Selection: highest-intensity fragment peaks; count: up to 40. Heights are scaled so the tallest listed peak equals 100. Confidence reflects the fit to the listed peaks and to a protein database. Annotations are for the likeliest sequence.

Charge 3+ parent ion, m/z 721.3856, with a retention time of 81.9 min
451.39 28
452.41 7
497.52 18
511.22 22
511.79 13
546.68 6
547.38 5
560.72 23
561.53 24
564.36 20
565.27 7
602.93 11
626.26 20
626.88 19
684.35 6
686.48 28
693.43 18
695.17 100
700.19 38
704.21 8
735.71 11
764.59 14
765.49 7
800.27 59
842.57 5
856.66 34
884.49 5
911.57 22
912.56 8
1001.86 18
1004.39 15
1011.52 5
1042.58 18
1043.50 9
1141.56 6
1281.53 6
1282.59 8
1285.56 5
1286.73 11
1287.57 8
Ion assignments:
mz,ion
451.39,y1
511.22,b6 2+ or a2
547.38,y2-NH3
560.72,b7 2+
564.36,y2
565.27,y2 isotope
626.26,b8 2+
693.43,y3
700.19,b9 2+
735.71,b10 2+
764.59,y4
765.49,y4 isotope
800.27,b11 2+
856.66,b12 2+
884.49,b5
911.57,y5
912.56,y5 isotope
1042.58,y6
1043.50,y6 isotope
1141.56,y7
Candidate: (tmtpro)-FSQC(cam)GHVMFAEIK(tmtpro), probability 0.99
PTMs: a TMTpro tag on the N-terminus, carbamidomethylation on C4 and a TMTpro tag on K13
Mass error: +1.9 ppm
Intensity explained: 54%
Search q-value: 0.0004
Order not fixed by the main ion series: F1-G5

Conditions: The sample was sourced from Mus musculus. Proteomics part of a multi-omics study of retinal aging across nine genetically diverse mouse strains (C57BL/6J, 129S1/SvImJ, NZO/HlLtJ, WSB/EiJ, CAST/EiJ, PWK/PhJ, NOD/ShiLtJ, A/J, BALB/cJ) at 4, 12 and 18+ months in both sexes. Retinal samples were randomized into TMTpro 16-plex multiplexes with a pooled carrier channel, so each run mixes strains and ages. The sample: material: retina; mixed conditions: nine mouse strains at 4, 12 and 18 months, both sexes, plus pooled carrier channel. Digested with trypsin. Which instrument and fragmentation? Orbitrap Eclipse and CID. Fragment tolerance: 0.5 m/z.